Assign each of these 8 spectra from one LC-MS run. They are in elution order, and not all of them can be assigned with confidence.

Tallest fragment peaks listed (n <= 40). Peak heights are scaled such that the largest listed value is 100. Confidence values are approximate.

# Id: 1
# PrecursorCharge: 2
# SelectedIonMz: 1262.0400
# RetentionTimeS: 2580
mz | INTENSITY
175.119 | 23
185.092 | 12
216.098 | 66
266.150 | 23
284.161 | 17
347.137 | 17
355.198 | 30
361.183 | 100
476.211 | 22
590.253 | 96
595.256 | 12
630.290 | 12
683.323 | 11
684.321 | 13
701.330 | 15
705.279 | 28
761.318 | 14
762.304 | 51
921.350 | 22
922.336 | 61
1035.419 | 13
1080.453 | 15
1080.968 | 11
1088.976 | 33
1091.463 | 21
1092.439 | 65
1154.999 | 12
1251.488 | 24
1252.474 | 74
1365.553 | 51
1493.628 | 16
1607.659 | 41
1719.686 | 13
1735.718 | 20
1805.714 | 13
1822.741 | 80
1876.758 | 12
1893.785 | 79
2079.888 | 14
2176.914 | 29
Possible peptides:
1) TNMPSVASQNQLC[Carbamidomethyl]GLC[Carbamidomethyl]GN[Deamidated]NDGER	0.95
Precursor neutral mass: 2522.065 Da
Fragment matches: 175.119 is y1+; 185.092 is int(PS); 216.098 is b2+; 266.150 is int(PSV-H2O); 284.161 is int(PSV); 347.137 is b3+; 355.198 is int(PSVA); 361.183 is y3+; 476.211 is y4+; 590.253 is y5+; 630.290 is b6+; 683.323 is b7-H2O+; 701.330 is b7+; 705.279 is y6+; 762.304 is y7+; 922.336 is y8+; 1035.419 is y9+; 1080.453 is y20-NH3++; 1088.976 is y20++; 1092.439 is y10+; 1252.474 is y11+; 1365.553 is y12+; 1607.659 is y14+; 1735.718 is y15+; 1805.714 is y16-NH3+; 1822.741 is y16+; 1876.758 is y17-NH3+; 1893.785 is y17+; 2079.888 is y19+

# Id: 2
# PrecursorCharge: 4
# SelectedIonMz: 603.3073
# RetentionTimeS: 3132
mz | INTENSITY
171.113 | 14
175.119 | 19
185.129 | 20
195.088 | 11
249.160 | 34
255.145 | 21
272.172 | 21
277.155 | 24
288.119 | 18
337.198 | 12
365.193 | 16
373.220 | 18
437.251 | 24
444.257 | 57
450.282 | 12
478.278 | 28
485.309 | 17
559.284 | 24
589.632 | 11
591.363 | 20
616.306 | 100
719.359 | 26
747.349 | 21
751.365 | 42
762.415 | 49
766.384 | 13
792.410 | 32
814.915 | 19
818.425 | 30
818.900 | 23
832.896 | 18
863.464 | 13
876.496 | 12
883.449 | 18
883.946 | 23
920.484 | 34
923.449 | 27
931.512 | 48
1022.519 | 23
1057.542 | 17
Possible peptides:
1) LGETMIHGQIIC[Carbamidomethyl]HGTPLDYVR	0.99
Precursor neutral mass: 2409.200 Da
Fragment matches: 171.113 is b2+; 175.119 is y1+; 288.119 is int(GET); 437.251 is y3+; 762.415 is y6+; 766.384 is y20+++; 814.915 is y14++; 863.464 is y7+; 883.449 is y15++; 883.946 is y15++ iso1; 920.484 is y8+; 1057.542 is y9+

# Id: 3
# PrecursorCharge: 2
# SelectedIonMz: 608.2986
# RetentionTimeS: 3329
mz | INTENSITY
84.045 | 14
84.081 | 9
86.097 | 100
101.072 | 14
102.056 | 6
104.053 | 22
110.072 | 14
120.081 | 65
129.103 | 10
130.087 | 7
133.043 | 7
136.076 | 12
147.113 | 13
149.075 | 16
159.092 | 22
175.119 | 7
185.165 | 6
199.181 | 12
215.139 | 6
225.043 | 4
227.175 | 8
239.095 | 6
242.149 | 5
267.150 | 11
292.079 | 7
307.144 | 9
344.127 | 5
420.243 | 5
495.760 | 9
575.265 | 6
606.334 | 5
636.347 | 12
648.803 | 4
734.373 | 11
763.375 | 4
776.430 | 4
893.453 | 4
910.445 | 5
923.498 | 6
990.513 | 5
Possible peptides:
1) MC[Carbamidomethyl]FGIWTATK with an M+1 precursor	0.70
Precursor neutral mass: 1214.583 Da (M+1 peak)
Fragment matches: 84.081 is K-NH3 immonium; 86.097 is L/I immonium; 104.053 is M immonium; 120.081 is F immonium; 129.103 is y1-H2O+; 130.087 is y1-NH3+; 133.043 is C(cam) immonium; 147.113 is y1+; 159.092 is W immonium; 292.079 is b2+; 420.243 is y4+; 776.430 is y7+; 923.498 is y8+

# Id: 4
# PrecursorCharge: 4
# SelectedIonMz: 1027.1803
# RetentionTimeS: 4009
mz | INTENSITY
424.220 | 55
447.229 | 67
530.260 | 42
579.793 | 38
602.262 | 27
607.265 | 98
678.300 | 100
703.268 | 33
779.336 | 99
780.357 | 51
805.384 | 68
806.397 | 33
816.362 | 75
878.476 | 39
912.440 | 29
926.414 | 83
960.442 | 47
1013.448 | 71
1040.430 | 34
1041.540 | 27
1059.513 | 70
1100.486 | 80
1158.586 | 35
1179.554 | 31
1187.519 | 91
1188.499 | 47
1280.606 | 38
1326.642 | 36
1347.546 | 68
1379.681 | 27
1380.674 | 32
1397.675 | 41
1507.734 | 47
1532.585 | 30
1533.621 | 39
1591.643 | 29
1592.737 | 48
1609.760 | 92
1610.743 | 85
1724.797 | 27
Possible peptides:
1) DVAEC[Carbamidomethyl]AGLPTPQPTC[Carbamidomethyl]EEDGYFSFGQC[Carbamidomethyl]SSSFTAC[Carbamidomethyl]TNGR with an M+2 precursor	0.85
Precursor neutral mass: 4104.692 Da (M+2 peak)
Fragment matches: 424.220 is int(PTPQ); 447.229 is y4+; 607.265 is y5+; 678.300 is y6+; 703.268 is b7+; 779.336 is y7+; 816.362 is b8+; 926.414 is y8+; 1013.448 is y9+; 1100.486 is y10+; 1187.519 is y11+; 1347.546 is y12+

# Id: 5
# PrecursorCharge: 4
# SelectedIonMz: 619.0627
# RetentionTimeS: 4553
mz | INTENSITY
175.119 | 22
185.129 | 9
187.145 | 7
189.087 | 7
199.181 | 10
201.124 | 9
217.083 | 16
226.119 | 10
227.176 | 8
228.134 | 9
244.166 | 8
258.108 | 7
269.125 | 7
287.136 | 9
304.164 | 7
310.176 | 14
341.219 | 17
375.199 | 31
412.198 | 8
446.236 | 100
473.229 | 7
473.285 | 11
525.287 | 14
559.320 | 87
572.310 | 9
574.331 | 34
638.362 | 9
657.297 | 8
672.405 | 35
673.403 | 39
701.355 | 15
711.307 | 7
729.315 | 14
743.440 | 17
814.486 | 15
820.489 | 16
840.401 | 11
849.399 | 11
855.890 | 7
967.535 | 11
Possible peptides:
1) GSTDEQLEQHFANISAALLAAER with an M+2 precursor	0.90
Precursor neutral mass: 2472.222 Da (M+2 peak)
Fragment matches: 175.119 is y1+; 185.129 is int(AL); 189.087 is int(ST); 199.181 is int(LL-CO); 201.124 is int(IS); 217.083 is int(TD); 227.176 is int(LL); 228.134 is int(NI); 258.108 is int(EQ); 287.136 is y2-NH3+; 304.164 is y2+; 375.199 is y3+; 446.236 is y4+; 559.320 is y5+; 672.405 is y6+; 673.403 is y6+ iso1; 729.315 is b13++; 743.440 is y7+; 814.486 is y8+; 855.890 is b16-H2O++

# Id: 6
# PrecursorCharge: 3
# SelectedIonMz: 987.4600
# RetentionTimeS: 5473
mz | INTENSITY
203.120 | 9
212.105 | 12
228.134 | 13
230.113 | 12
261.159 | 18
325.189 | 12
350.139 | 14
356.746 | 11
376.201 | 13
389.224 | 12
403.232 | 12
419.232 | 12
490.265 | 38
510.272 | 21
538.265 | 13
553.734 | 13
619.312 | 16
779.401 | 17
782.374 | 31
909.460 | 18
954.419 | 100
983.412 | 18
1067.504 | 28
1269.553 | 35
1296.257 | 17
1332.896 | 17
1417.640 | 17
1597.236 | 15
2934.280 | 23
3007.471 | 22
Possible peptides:
1) FLNYLQFLN[Deamidated]GNSMFSDIGDYESANAK with an M+1 precursor	0.50
2) FLNYLQFLNGNSMFSDIGDYESANAK with an M+2 precursor	0.25
3) FLNYLQFLNGN[Deamidated]SMFSDIGDYESANAK with an M+1 precursor	0.10
Precursor neutral mass: 2959.358 Da (M+1 peak)
Fragment matches (best match): 228.134 is int(LN); 261.159 is b2+; 403.232 is y4+; 490.265 is y5+; 510.272 is a4+; 538.265 is b4+; 619.312 is y6+; 779.401 is b6+; 782.374 is y7+; 909.460 is b7-NH3+; 954.419 is y9+; 1067.504 is y10+; 1269.553 is y12+

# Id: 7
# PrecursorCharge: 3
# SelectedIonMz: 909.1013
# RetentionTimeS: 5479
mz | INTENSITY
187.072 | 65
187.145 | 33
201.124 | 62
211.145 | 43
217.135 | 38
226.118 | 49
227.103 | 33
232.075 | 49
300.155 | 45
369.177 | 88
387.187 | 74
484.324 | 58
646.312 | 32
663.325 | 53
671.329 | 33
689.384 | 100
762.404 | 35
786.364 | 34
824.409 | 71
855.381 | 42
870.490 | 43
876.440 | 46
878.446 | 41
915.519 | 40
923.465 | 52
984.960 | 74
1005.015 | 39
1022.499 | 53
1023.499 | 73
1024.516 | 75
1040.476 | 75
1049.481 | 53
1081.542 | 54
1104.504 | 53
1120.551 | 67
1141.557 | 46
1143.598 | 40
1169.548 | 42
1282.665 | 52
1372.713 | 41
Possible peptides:
1) DALSLQQFLSDC[Carbamidomethyl]DELREWIEEK with an M+1 precursor	0.60
Precursor neutral mass: 2724.282 Da (M+1 peak)
Fragment matches: 187.072 is b2+; 300.155 is b3+; 369.177 is b4-H2O+; 387.187 is b4+; 984.960 is y15++; 1040.476 is y16-NH3++; 1104.504 is y17-NH3++; 1169.548 is y18++

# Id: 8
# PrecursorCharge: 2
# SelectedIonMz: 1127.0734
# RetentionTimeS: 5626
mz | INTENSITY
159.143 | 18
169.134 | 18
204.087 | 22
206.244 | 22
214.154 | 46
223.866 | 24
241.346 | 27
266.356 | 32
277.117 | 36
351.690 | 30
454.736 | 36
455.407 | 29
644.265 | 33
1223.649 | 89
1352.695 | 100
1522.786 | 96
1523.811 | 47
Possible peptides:
1) QIMDELGIEGATFSDMLLLR with an M+1 precursor	0.60
Precursor neutral mass: 2252.132 Da (M+1 peak)
Fragment matches: 214.154 is a2+; 1223.649 is y11+; 1352.695 is y12+; 1522.786 is y14+

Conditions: The runs appear to be proteomic (1 µg total) injections of what may be sand samples, possibly extracted with acetic acid. They fall into two groups (e1 and e2) with three runs each. Proteolysis was carried out with trypsin. Fragment ions were generated by HCD.